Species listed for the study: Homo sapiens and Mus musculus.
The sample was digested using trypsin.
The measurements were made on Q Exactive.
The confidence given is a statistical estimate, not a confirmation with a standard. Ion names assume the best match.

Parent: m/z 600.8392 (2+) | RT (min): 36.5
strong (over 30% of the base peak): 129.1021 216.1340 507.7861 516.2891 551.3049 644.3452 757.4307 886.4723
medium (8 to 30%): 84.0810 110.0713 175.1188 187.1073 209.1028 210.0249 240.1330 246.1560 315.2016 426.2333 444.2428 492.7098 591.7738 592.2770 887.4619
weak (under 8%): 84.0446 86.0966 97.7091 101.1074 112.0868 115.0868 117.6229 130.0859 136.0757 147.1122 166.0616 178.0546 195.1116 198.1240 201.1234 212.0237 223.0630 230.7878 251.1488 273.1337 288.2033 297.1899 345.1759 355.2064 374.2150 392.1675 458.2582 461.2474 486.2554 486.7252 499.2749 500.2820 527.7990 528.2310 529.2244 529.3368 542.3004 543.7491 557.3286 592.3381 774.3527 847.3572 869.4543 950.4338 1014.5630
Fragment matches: 84.0446 -> immonium Q-NH3 | 86.0966 -> immonium L/I | 112.0868 -> immonium R-NH3 | 175.1188 -> y1 | 201.1234 -> b2 | 240.1330 -> b3-H2O | 345.1759 -> b4 | 426.2333 -> b5-H2O | 444.2428 -> b5 | 516.2891 -> y4 | 529.3368 -> a6 | 557.3286 -> b6 | 644.3452 -> y5 | 757.4307 -> y6
Shortlist:
1. SLGSVLQINNR [45%]
2. SLGSVQLINNR [30%]
The order of two neighbouring residues is in doubt.